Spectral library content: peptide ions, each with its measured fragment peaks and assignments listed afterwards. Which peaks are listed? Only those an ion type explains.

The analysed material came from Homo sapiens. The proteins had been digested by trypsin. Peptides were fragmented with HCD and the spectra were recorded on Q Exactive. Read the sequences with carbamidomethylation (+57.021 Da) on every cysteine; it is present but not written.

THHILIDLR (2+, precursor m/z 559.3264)
<pre>
86.097|87 imm(L/I);
110.071|51 imm(H);
158.092|3 y1-NH3;
175.119|34 y1;
239.113|51 b2;
271.176|7 y2-NH3;
288.202|100 y2;
358.160|26 b3-H2O;
364.231|3 int. HIL;
376.173|15 b3;
440.273|7 y7^2;
489.254|7 b4;
629.397|22 y5;
742.481|28 y6;
879.539|31 y7
</pre>
Match confidence: high

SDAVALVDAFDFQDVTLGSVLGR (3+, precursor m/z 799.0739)
<pre>
169.097|4 int. SV-H2O;
171.113|12 int. AV;
175.119|21 y1;
185.128|5 int. AL;
185.165|6 int. LV-CO;
187.071|5 int. DA;
187.108|7 int. SV;
187.144|4 int. TL-CO;
203.066|16 b2;
213.160|6 int. LV;
215.138|4 int. TL;
226.118|5 int. GSV-H2O;
232.141|15 y2;
235.107|7 int. FD-CO;
242.150|15 int. AVA;
244.094|6 int. QD;
244.129|5 int. GSV;
246.107|5 a3;
263.102|14 int. FD;
274.103|49 b3;
276.134|17 int. FQ;
286.141|4 int. DAV;
334.138|8 int. DAF;
345.225|16 y3;
355.159|4 b4-H2O;
357.175|4 int. DAVA;
373.171|17 b4;
391.160|7 int. DFQ;
426.201|5 b5-H2O;
444.211|28 b5;
444.291|6 y4;
506.190|12 int. DFQD;
531.322|14 y5;
539.282|5 b6-H2O;
557.292|21 b6;
588.346|100 y6;
656.351|4 b7;
701.430|31 y7;
802.480|59 y8;
901.532|24 y9;
1016.574|35 y10;
1127.605|4 y11-NH3;
1144.625|15 y11;
1406.749|5 y13
</pre>
Match confidence: high